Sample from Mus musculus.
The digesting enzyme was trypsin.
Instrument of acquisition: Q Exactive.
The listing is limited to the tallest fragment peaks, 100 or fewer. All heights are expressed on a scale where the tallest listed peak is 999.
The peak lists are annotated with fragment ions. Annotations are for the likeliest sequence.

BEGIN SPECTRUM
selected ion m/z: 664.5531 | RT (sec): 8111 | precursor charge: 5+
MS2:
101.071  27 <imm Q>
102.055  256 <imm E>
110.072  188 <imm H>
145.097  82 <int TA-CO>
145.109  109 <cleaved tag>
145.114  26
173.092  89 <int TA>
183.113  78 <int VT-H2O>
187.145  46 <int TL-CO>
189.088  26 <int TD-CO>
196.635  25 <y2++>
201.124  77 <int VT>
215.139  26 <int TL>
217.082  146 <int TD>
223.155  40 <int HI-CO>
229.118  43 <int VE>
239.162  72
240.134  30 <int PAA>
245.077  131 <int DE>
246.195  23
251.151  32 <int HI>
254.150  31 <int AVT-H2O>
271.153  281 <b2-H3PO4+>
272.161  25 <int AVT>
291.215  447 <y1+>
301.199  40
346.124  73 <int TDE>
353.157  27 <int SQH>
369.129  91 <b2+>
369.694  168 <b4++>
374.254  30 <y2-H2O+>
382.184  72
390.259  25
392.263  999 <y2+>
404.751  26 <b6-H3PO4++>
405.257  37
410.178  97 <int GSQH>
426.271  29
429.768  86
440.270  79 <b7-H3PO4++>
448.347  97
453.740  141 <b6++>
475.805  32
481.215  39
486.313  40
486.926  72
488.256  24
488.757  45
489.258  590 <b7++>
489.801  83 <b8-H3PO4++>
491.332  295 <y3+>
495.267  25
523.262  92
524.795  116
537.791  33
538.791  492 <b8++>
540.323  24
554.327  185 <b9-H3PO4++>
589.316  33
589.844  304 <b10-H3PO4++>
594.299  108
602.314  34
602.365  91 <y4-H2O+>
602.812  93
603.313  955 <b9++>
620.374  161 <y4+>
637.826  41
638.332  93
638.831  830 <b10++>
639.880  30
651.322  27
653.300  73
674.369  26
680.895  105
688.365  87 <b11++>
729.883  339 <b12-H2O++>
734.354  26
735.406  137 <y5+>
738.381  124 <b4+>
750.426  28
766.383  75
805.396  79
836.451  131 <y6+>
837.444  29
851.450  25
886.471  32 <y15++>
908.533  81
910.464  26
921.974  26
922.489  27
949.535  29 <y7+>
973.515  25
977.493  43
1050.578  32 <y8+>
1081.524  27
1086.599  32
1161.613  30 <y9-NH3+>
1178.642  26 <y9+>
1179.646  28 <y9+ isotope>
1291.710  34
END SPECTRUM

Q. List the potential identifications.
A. [+144.1021]-GS[+79.9663]PK[+144.1021]PAAVEAVTAAGSQHIQTLTDEVTK[+144.1021] (prob. 99%)

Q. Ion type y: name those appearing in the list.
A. y1, y2, y3, y4, y5, y6, y7, y8, y9 and y15.